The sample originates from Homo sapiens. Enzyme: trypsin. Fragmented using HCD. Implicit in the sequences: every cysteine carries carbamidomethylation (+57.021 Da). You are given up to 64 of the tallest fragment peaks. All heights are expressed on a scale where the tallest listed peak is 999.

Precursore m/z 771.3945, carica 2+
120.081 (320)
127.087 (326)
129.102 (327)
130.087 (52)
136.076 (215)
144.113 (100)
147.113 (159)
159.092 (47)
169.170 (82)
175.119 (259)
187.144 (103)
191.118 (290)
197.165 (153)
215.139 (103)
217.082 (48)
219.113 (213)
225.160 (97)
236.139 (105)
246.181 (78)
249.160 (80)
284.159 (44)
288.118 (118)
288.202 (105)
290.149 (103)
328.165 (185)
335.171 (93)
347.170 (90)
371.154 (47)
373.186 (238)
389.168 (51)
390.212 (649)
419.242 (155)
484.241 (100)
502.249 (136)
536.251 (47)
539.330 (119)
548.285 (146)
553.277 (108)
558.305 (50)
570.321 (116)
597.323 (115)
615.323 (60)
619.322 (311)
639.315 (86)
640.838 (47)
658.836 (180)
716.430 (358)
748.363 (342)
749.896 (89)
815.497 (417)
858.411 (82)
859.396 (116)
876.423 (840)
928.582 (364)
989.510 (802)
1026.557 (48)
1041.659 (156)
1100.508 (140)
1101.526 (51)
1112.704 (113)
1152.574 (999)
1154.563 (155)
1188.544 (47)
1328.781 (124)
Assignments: [(1152.574, "y9"), (876.423, "y7"), (989.510, "y8"), (390.212, "b3"), (748.363, "y6"), (120.081, "immonium F"), (619.322, "y5"), (175.119, "y1"), (373.186, "b3-NH3"), (136.076, "immonium Y"), (419.242, "y3"), (548.285, "y4"), (859.396, "y7-NH3"), (553.277, "b4"), (288.202, "y2"), (858.411, "y7-H2O"), (640.838, "y10²⁺"), (536.251, "b4-NH3")]
Peptide call: [Carbamyl]-AFKYIQEAEMLR, high
Elemental formula: C69H108N18O20S
Observed mass: 1540.774 Da